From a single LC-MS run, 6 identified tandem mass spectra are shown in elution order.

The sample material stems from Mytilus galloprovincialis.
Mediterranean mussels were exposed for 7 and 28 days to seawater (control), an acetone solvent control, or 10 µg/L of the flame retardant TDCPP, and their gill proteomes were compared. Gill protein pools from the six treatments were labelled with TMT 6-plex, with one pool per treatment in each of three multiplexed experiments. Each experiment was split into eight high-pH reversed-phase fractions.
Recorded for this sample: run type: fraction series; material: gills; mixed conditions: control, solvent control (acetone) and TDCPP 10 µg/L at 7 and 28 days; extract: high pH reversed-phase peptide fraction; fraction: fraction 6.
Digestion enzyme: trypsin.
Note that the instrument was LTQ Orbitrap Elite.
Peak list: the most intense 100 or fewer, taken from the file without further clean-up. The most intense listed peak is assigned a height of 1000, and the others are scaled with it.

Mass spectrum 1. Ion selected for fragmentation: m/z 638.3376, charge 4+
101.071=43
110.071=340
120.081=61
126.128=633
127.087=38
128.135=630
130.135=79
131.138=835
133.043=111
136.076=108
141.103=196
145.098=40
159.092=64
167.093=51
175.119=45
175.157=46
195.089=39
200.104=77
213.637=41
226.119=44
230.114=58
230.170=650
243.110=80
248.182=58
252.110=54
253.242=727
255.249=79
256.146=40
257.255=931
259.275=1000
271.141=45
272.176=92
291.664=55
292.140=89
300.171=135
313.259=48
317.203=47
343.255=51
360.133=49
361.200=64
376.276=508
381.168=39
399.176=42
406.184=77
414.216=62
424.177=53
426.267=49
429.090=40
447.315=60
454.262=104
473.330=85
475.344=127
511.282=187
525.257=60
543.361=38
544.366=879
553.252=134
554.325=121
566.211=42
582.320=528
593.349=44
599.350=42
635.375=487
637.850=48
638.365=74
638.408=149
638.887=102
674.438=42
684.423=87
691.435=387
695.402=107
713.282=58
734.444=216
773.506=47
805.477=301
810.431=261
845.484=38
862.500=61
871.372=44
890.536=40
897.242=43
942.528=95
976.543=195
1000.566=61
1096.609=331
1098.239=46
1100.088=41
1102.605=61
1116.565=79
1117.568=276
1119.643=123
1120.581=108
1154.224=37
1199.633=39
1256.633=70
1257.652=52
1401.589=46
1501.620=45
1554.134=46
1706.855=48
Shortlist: {"(+229.16)-SHGALDTAGAAIC(+57.02)PGHNFPAK(+229.16)": 0.99}
Peaks accounted for: 110.07 [H immonium] | 120.08 [F immonium] | 126.13 [reporter] | 128.14 [reporter] | 130.14 [reporter] | 131.14 [reporter] | 133.04 [C(cam) immonium] | 200.10 [int AGA] | 230.11 [int TAG] | 230.17 [intact tag] | 256.15 [b3 2+] | 271.14 [int AGAA] | 291.66 [b4 2+] | 292.14 [int PGH] | 317.20 [b1] | 376.28 [y1] | 399.18 [int HNF] | 406.18 [int PGHN] | 426.27 [a2] | 447.32 [y2] | 454.26 [b2] | 511.28 [b3] | 544.37 [y3] | 553.25 [int PGHNF] | 554.33 [a4] | 582.32 [b4] | 691.44 [y4] | 695.40 [b5] | 805.48 [y5] | 810.43 [b6] | 942.53 [y6] | 1096.61 [y8] | 1117.57 [y20 2+] | 1256.63 [y9]

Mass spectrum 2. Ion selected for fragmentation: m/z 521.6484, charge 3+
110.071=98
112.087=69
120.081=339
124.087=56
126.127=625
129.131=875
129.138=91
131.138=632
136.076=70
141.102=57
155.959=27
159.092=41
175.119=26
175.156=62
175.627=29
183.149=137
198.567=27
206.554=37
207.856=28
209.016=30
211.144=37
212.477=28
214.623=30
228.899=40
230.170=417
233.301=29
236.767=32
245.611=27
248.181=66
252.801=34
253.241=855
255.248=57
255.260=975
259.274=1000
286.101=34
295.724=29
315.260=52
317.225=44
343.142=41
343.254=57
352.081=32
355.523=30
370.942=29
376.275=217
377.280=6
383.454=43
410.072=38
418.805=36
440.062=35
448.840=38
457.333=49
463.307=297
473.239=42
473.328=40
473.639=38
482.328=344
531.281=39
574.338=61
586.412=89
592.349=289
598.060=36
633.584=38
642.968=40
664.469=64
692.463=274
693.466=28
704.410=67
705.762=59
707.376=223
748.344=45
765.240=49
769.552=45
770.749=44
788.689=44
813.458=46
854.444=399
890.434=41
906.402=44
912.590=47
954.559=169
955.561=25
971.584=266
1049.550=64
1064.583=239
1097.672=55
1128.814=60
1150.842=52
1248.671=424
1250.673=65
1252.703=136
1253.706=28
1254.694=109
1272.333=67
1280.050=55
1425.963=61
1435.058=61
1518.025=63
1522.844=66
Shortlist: {"(+229.16)-IRPLFDESK(+229.16)": 0.99}
Peaks accounted for: 112.09 [R-NH3 immonium] | 120.08 [F immonium] | 126.13 [reporter] | 129.13 [reporter] | 129.14 [reporter] | 131.14 [reporter] | 230.17 [intact tag] | 315.26 [a1] | 343.25 [b1] | 376.28 [y1] | 377.28 [y1 M+1] | 463.31 [y2] | 473.24 [int PLFD] | 482.33 [b2-NH3] | 574.34 [y3-H2O] | 592.35 [y3] | 692.46 [b4-NH3] | 693.47 [b4-NH3 M+1] | 707.38 [y4] | 854.44 [y5] | 954.56 [b6-NH3] | 955.56 [b6-NH3 M+1] | 971.58 [b6] | 1064.58 [y7]

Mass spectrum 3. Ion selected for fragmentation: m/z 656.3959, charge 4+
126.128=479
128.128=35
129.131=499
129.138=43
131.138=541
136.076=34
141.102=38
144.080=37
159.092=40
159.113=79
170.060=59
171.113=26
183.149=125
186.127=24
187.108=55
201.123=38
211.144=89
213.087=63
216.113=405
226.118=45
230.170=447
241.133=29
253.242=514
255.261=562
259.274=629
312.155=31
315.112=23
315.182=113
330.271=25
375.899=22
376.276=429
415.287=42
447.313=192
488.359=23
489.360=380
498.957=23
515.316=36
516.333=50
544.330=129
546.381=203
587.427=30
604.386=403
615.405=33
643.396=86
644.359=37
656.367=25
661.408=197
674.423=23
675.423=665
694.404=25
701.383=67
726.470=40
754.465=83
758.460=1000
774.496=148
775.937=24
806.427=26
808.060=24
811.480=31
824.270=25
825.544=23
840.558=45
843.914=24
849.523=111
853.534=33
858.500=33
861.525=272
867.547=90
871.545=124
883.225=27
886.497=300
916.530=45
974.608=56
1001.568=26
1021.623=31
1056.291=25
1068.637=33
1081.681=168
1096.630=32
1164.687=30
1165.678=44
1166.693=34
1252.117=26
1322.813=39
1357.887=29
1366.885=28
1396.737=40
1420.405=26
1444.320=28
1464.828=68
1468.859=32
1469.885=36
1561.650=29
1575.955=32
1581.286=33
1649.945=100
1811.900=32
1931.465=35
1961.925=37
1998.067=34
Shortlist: {"(+229.16)-K(+229.16)FDK(+229.16)NGDGVISVADLK(+229.16)": 0.99}
Peaks accounted for: 126.13 [reporter] | 128.13 [reporter] | 129.13 [reporter] | 129.14 [reporter] | 131.14 [reporter] | 230.17 [intact tag] | 376.28 [y1] | 489.36 [y2] | 587.43 [b1] | 604.39 [y3] | 644.36 [int DK(+229.16)NG] | 675.42 [y4] | 774.50 [y5] | 849.52 [b3] | 861.53 [y6] | 916.53 [b11-NH3 2+] | 974.61 [y7]

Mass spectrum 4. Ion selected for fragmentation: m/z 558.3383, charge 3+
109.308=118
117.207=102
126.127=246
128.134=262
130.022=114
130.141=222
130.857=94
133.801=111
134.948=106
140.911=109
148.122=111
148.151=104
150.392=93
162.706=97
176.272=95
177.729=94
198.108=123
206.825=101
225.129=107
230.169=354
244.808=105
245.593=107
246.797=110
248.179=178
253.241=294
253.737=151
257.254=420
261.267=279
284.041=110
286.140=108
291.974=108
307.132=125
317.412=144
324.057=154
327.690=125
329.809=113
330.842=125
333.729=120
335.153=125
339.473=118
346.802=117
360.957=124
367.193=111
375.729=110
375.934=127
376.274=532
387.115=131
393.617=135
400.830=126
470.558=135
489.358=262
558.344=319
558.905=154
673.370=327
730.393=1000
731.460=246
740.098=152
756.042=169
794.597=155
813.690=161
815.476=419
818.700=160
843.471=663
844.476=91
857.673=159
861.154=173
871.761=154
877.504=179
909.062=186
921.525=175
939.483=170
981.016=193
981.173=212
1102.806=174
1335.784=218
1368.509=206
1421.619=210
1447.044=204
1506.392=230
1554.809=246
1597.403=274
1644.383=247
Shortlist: {"(+229.16)-QSLDGLVNQLK(+229.16)": 0.98}
Peaks accounted for: 126.13 [reporter] | 128.13 [reporter] | 130.14 [reporter] | 230.17 [intact tag] | 286.14 [int LDG] | 376.27 [y1] | 489.36 [y2] | 673.37 [b4] | 730.39 [b5] | 731.46 [y4] | 815.48 [a6] | 843.47 [b6] | 844.48 [b6 M+1]

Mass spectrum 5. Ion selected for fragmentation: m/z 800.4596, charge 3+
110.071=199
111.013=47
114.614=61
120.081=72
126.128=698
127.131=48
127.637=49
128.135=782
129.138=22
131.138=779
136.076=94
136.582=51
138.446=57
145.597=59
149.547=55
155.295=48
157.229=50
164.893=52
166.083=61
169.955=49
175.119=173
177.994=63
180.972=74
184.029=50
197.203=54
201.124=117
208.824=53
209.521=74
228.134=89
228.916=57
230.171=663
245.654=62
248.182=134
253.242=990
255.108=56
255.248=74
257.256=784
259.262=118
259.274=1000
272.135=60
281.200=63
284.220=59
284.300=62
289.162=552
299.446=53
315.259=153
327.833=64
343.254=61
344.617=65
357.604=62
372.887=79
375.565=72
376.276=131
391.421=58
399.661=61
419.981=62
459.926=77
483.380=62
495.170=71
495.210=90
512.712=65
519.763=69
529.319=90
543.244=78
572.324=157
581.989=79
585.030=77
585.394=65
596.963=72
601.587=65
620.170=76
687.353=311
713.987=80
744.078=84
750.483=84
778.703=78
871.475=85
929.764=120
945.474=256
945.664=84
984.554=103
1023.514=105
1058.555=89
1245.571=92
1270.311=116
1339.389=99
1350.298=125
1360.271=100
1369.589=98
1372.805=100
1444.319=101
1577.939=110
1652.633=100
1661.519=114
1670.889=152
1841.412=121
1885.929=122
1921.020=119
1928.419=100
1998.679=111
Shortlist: {"(+229.16)-INDDLALK(+229.16)INSLNLDNR": 0.99}
Peaks accounted for: 126.13 [reporter] | 127.13 [reporter] | 128.14 [reporter] | 129.14 [reporter] | 131.14 [reporter] | 175.12 [y1] | 230.17 [intact tag] | 272.14 [y2-NH3] | 289.16 [y2] | 315.26 [a1] | 343.25 [b1] | 572.32 [b3] | 687.35 [b4] | 871.48 [b6] | 945.47 [y8] | 984.55 [b7] | 1058.56 [y9]

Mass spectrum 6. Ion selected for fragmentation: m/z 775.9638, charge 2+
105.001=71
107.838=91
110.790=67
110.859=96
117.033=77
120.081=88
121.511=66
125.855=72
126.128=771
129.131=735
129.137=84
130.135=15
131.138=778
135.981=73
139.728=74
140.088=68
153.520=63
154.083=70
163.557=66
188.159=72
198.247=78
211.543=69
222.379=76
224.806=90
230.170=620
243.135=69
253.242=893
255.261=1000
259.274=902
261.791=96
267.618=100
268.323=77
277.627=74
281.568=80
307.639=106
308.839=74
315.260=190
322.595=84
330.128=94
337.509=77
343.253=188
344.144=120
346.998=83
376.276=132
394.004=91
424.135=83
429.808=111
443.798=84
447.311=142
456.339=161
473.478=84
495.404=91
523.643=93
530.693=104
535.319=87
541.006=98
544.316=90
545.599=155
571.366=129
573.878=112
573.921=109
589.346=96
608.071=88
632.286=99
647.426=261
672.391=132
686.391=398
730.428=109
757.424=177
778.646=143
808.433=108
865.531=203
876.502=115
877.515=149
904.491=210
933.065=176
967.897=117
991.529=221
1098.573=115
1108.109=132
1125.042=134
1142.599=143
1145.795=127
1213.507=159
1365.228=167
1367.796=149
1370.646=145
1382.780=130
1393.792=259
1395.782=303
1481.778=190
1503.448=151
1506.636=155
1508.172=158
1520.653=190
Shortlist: {"(+229.16)-LLDDAFSLAK(+229.16)": 0.99}
Peaks accounted for: 120.08 [F immonium] | 126.13 [reporter] | 129.13 [reporter] | 129.14 [reporter] | 130.14 [reporter] | 131.14 [reporter] | 230.17 [intact tag] | 315.26 [a1] | 343.25 [b1] | 376.28 [y1] | 447.31 [y2] | 456.34 [b2] | 571.37 [b3] | 647.43 [y4] | 686.39 [b4] | 757.42 [b5] | 865.53 [y6] | 876.50 [a6] | 904.49 [b6] | 991.53 [b7]